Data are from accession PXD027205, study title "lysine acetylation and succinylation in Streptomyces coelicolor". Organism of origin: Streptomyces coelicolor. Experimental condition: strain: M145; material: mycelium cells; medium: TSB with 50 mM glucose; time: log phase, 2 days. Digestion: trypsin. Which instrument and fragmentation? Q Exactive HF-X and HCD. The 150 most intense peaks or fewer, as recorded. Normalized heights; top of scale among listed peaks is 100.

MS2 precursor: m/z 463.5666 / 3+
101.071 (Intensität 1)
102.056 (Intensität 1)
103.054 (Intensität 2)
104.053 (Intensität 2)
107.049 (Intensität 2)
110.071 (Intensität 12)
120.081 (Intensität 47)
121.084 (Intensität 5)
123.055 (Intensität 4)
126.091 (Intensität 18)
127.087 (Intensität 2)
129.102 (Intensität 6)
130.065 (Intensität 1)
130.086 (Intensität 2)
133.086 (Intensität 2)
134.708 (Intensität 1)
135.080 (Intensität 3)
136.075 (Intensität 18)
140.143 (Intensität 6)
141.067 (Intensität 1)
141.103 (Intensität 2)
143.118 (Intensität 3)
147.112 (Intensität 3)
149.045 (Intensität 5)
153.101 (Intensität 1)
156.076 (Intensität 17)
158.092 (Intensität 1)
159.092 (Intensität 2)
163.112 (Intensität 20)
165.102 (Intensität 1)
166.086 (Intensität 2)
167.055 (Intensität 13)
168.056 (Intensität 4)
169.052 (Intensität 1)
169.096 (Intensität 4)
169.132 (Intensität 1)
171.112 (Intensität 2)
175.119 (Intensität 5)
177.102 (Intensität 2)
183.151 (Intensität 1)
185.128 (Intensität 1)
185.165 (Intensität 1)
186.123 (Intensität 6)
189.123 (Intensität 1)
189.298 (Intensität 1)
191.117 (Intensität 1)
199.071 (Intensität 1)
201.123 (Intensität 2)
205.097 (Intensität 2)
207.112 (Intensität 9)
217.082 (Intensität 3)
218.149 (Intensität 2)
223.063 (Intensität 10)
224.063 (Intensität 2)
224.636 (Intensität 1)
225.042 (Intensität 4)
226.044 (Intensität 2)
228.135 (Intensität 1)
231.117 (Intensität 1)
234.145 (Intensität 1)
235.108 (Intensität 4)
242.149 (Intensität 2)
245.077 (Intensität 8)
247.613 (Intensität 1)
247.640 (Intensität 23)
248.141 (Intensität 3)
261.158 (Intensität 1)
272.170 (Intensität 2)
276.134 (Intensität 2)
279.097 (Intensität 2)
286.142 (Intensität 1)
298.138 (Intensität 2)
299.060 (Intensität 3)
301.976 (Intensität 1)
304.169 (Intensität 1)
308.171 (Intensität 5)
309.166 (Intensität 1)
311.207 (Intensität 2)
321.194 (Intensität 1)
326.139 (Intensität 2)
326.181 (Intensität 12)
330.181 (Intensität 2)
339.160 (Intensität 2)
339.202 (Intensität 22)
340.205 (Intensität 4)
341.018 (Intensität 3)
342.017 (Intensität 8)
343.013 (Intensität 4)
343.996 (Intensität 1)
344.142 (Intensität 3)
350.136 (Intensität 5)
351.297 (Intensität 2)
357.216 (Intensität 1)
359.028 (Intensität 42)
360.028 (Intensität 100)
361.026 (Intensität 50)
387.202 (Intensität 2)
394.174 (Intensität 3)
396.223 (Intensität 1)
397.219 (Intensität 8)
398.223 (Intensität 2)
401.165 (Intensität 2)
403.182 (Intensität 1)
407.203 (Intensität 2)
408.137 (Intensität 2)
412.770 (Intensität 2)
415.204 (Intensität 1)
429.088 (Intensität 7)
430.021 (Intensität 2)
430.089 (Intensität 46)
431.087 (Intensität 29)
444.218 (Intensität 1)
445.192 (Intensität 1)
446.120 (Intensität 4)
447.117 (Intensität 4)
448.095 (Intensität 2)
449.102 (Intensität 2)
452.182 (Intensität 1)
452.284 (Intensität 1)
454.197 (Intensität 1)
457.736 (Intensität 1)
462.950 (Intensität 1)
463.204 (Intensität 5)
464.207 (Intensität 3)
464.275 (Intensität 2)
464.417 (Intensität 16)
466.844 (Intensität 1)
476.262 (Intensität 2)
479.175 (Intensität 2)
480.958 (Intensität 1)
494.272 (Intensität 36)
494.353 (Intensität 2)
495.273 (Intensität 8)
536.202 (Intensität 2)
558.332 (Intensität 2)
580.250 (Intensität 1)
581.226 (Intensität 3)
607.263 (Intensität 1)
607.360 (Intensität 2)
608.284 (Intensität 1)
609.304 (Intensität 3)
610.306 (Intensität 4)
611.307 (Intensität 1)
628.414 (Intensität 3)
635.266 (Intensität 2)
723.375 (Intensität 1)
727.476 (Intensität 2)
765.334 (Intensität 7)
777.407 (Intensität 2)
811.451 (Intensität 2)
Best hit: AYDEVGFLPAK[+42.0106]H - 0.99
Mods: acetylation on K11 | Formula: C65H93N15O19 | Mass error: +0.5 ppm | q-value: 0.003 | Protein: Tryptophan--tRNA ligase 2 (trpS2, Q9KZA7) | Residues the ladder does not order: A1-Y2
Fragment annotation: E immonium (102.056) | H immonium (110.071) | F immonium (120.081) | F immonium iso1 (121.084) | K(ac)-NH3 immonium (126.091) | Y immonium (136.075) | K(ac) immonium (143.118) | y1 (156.076) | a2 (207.112) | b2 (235.108) | y4 2+ (247.640) | y4 2+ iso1 (248.141) | internal EVG (286.142) | y2-H2O (308.171) | y2 (326.181) | internal PAK[+42.0106] (339.202) | internal PAK[+42.0106] iso1 (340.205) | internal DEV (344.142) | b3 (350.136) | y3 (397.219) | y3 iso1 (398.223) | internal DEVG (401.165) | internal YDE (408.137) | internal LPAK[+42.0106] (452.284) | y4-H2O (476.262) | b4 (479.175) | y4 (494.272) | y4 iso1 (495.273) | y5 (607.360) | b6 (635.266) | y7 (811.451)